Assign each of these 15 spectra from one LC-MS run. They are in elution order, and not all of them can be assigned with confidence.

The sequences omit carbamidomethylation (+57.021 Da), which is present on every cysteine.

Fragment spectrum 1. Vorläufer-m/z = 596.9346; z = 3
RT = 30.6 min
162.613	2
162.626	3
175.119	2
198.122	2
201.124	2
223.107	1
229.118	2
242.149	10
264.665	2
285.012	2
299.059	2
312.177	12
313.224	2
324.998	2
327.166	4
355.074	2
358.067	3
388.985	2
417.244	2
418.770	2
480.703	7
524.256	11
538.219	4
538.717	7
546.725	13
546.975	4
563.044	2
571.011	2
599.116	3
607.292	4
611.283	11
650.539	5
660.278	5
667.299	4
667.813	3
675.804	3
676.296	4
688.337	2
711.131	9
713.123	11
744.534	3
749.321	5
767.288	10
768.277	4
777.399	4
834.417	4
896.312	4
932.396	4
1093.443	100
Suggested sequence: AGIVEGGGSEGAVT[Phospho]PDHR, very high
Theoretical neutral mass: 1787.7840 Da; Explained intensity: 22%; Measured neutral mass: 1787.782 Da
Fragment assignments: 175.119 = y1 | 242.149 = b3 | 312.177 = y2 | 524.256 = y4 | 607.292 = y5-H3PO4 | 611.283 = y13-H3PO4++ | 660.278 = y13++ | 675.804 = y14-H3PO4++ | 777.399 = y7-H3PO4 | 834.417 = y8-H3PO4 | 932.396 = y8

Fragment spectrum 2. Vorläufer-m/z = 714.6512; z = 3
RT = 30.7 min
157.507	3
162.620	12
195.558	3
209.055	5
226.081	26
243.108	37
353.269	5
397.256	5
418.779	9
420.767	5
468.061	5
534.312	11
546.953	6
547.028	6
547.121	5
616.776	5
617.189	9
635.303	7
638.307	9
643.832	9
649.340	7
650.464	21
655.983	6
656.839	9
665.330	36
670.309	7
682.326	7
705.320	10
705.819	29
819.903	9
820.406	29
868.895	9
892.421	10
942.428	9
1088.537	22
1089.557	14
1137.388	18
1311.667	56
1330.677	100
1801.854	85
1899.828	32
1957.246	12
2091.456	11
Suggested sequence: NQYGSSHS[Phospho]LPDVQDHHIK, very low; else NQYGS[Phospho]SHSLPDVQDHHIK, very low; else NQYGSS[Phospho]HSLPDVQDHHIK, very low
Positional isomers that this scan does not fully resolve.
Measured neutral mass: 2140.932 Da
Fragment assignments for the first candidate: 226.081 = b2-NH3 | 243.108 = b2 | 397.256 = y3 | 534.312 = y4 | 649.340 = y5 | 819.903 = y15-H3PO4++ | 868.895 = y15++ | 1088.537 = y9 | 1801.854 = y16-H3PO4 | 1899.828 = y16

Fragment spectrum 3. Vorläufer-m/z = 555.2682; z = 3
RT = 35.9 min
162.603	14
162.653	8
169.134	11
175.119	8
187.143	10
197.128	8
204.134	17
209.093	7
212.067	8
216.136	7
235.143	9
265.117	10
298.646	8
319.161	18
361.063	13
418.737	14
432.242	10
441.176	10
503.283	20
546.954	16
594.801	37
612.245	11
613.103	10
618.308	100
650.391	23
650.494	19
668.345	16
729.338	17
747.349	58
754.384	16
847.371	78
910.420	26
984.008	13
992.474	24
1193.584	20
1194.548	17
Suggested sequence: unknown
Measured neutral mass: 1662.783 Da

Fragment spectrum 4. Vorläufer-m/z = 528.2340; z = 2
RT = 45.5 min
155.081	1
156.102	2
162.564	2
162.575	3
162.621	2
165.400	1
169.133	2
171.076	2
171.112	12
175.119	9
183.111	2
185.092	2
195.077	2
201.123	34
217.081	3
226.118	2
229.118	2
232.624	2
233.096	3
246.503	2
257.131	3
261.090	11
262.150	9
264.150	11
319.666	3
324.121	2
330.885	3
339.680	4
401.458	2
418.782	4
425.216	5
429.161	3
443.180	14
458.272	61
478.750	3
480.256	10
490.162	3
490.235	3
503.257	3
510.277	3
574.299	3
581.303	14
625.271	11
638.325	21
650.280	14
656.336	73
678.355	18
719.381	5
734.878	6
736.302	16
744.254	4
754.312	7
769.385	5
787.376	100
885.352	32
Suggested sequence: GIMES[Phospho]PVSR, high
Theoretical neutral mass: 1054.4518 Da; Explained intensity: 64%; Measured neutral mass: 1054.453 Da
Fragment assignments: 171.112 = b2 | 175.119 = y1 | 233.096 = int ME-CO | 261.090 = int ME | 262.150 = y2 | 264.150 = y5-H3PO4++ | 443.180 = y7++ | 458.272 = y4 | 625.271 = y5 | 656.336 = y6-H3PO4 | 736.302 = y6-H2O | 754.312 = y6 | 787.376 = y7-H3PO4 | 885.352 = y7

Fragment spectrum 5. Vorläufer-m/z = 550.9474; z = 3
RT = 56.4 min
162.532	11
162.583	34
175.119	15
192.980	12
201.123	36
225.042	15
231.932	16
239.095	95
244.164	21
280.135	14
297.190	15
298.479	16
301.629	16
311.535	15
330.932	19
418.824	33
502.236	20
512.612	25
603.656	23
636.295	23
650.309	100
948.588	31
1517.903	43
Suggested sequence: none found
Measured neutral mass: 1649.820 Da

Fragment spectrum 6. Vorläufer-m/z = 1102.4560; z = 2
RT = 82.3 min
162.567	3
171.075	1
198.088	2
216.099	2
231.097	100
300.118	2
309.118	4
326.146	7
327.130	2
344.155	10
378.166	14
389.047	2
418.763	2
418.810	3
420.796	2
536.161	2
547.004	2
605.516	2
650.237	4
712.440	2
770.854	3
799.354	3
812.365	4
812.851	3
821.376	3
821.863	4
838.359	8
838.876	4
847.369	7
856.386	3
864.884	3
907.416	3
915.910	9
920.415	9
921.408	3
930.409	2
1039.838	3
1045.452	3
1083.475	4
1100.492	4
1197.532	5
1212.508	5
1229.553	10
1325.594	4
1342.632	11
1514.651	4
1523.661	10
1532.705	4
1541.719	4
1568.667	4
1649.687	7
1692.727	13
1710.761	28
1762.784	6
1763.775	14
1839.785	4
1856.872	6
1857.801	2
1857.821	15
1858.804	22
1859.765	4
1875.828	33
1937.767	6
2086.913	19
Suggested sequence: QSQPSTAREDELS[Phospho]ETSFPD, high; else QSQPSTAREDELSET[Phospho]SFPD, very low
Positional isomers that this scan does not fully resolve.
Theoretical neutral mass: 2202.8954 Da; Explained intensity: 45%; Measured neutral mass: 2202.897 Da
Fragment assignments for the first candidate: 198.088 = b2-H2O | 216.099 = b2 | 231.097 = y2 | 326.146 = b3-H2O | 327.130 = b3-NH3 | 344.155 = b3 | 378.166 = y3 | 770.854 = b14-H3PO4++ | 821.376 = b15-H3PO4++ | 864.884 = b16-H3PO4++ | 1083.475 = b10-NH3 | 1100.492 = b10 | 1212.508 = b11-NH3 | 1229.553 = b11 | 1325.594 = b12-NH3 | 1342.632 = b12 | 1762.784 = y16-H3PO4 | 1875.828 = b17-H3PO4

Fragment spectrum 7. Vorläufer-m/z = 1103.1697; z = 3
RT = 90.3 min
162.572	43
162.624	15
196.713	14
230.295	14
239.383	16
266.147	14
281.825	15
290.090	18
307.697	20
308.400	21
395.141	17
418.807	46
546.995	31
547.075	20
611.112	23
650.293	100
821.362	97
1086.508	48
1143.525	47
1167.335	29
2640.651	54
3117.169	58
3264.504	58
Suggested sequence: no reliable match
Measured neutral mass: 3306.487 Da

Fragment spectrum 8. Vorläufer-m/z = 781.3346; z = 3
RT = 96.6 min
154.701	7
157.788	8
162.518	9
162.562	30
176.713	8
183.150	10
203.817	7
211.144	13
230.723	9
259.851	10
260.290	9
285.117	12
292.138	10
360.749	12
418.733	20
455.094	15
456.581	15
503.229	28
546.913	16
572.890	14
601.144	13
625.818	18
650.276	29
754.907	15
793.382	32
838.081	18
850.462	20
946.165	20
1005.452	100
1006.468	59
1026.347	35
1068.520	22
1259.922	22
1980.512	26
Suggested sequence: none found
Measured neutral mass: 2340.982 Da

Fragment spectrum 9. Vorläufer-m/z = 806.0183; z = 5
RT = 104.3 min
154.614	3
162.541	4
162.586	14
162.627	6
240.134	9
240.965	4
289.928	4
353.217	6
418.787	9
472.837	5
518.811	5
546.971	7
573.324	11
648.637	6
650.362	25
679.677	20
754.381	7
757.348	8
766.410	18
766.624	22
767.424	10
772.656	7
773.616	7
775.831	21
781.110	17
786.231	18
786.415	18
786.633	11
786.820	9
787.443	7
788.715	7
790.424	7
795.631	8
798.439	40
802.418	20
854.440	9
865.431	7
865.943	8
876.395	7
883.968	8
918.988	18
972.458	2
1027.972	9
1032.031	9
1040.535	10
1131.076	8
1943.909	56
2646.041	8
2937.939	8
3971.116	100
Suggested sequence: GVTIPYRPKPSGS[Phospho]PVIFAGGQAYAVQGQHAIPQPDLTK, low; else GVTIPYRPKPS[Phospho]GSPVIFAGGQAYAVQGQHAIPQPDLTK, very low
Positional isomers that this scan does not fully resolve.
Measured neutral mass: 4025.055 Da
Fragment assignments for the first candidate: 240.134 = b3-H2O | 353.217 = b4-H2O | 573.324 = y5 | 754.381 = b22+++ | 766.410 = y14++ | 786.415 = parent-H3PO4^5 | 787.443 = b7 | 798.439 = y7 | 802.418 = parent-H2O^5 | 865.431 = b25+++ | 918.988 = y17++ | 1131.076 = b22++

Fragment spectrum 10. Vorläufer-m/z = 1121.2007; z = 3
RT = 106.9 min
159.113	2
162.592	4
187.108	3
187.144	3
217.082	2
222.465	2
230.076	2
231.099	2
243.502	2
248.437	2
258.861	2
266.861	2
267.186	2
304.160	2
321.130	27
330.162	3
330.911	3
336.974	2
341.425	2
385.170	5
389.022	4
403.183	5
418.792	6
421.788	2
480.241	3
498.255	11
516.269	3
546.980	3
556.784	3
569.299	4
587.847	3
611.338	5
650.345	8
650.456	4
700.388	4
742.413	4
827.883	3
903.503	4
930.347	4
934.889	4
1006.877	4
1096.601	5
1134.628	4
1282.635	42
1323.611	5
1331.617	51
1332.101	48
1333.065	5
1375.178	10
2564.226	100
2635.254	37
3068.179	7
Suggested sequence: SVSEILAPMSGSEPEDLREAS[Phospho]PEKPLVEER, moderate; else SVSEILAPMSGS[Phospho]EPEDLREASPEKPLVEER, very low; else SVSEILAPMS[Phospho]GSEPEDLREASPEKPLVEER, very low
Positional isomers that this scan does not fully resolve.
Measured neutral mass: 3360.580 Da
Fragment assignments for the first candidate: 159.113 = a2 | 187.108 = b2 | 217.082 = int SE | 304.160 = y2 | 385.170 = b4-H2O | 403.183 = b4 | 498.255 = b5-H2O | 516.269 = b5 | 611.338 = b6-H2O | 700.388 = b7 | 742.413 = y6 | 1096.601 = y9 | 1282.635 = y23-H3PO4++ | 1331.617 = y23++ | 2564.226 = y23-H3PO4 | 2635.254 = y24-H3PO4

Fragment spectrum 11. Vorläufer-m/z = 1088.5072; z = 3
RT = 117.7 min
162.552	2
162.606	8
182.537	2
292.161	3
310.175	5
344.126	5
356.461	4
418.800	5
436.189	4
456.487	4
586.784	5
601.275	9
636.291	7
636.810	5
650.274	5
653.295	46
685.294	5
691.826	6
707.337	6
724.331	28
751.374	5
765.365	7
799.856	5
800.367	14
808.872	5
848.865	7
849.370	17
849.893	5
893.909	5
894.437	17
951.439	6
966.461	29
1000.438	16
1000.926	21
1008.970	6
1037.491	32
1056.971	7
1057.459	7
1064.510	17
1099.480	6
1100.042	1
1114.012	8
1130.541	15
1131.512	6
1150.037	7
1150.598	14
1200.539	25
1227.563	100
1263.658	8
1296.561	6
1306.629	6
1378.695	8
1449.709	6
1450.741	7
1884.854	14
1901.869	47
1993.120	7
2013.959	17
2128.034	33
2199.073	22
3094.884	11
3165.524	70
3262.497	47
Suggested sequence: no confident match
Measured neutral mass: 3262.500 Da

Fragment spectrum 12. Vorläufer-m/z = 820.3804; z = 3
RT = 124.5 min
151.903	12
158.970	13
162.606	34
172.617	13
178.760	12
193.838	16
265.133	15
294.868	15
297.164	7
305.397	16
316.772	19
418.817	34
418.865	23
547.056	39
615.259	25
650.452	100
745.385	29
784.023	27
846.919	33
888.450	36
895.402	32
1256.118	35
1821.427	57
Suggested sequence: unidentified
Measured neutral mass: 2458.119 Da

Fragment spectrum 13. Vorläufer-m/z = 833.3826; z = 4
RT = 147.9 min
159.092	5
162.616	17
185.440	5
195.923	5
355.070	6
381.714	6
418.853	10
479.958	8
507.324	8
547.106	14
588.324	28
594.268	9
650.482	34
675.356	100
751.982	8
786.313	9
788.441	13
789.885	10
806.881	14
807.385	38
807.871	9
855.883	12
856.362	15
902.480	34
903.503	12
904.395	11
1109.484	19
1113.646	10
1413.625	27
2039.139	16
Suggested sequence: RALS[Phospho]YDDNLERPMS[Phospho]PPPTDINISNLWR, low; else RALSY[Phospho]DDNLERPMS[Phospho]PPPTDINISNLWR, low
Positional isomers that this scan does not fully resolve.
Measured neutral mass: 3329.501 Da
Fragment assignments for the first candidate: 159.092 = imm W | 588.324 = y4 | 675.356 = y5 | 786.313 = b6 | 788.441 = y6 | 902.480 = y7 | 904.395 = b15-H3PO4++ | 1109.484 = b19-H3PO4++ | 1413.625 = b11

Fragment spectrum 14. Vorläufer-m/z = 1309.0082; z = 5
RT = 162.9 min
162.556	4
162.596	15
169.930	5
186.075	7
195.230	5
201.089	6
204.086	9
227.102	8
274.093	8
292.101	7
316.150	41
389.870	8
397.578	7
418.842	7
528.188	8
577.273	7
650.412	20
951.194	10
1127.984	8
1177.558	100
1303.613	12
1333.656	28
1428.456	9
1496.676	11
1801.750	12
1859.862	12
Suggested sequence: unknown
Measured neutral mass: 6540.005 Da

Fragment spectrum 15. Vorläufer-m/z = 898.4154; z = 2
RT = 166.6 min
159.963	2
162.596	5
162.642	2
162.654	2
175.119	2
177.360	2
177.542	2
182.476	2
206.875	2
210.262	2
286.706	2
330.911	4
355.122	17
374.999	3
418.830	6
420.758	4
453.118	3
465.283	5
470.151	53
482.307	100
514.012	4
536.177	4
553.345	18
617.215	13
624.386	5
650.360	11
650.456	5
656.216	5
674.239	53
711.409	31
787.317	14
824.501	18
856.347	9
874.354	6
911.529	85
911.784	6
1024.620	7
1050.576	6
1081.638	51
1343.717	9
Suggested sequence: no reliable match
Measured neutral mass: 1794.816 Da

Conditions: The sample was taken from Carassius carassius. Digestion protease: trypsin. The data come from Q Exactive.